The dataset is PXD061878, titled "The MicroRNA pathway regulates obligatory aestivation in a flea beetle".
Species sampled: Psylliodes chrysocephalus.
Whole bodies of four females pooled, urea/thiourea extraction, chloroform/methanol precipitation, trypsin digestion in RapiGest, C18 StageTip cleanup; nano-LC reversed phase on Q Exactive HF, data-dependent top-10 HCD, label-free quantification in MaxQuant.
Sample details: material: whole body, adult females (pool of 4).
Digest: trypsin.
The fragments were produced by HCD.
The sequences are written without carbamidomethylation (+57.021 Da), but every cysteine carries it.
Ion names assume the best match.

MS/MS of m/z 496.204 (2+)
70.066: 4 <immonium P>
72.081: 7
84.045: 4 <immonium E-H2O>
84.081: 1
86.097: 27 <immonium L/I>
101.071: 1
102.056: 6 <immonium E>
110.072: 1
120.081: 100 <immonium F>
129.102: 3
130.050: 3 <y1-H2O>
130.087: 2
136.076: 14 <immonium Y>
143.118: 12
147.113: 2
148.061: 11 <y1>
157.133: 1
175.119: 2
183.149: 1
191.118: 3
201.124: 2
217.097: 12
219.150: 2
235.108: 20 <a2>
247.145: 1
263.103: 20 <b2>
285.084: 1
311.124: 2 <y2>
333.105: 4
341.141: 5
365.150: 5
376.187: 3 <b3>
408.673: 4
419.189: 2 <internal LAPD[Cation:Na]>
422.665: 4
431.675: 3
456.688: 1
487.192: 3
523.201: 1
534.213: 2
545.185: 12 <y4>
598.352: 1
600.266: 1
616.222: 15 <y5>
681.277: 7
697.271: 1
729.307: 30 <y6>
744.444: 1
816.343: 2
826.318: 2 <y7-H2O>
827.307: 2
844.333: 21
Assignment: FDLAPDYE with a sodium ion in place of a proton (+21.982 Da); the site is not settled (prob. 90%)
From protein: Myosin heavy chain, muscle (PSYICH_LOCUS1747, A0A9P0CBR1); Protein's organism: Psylliodes chrysocephalus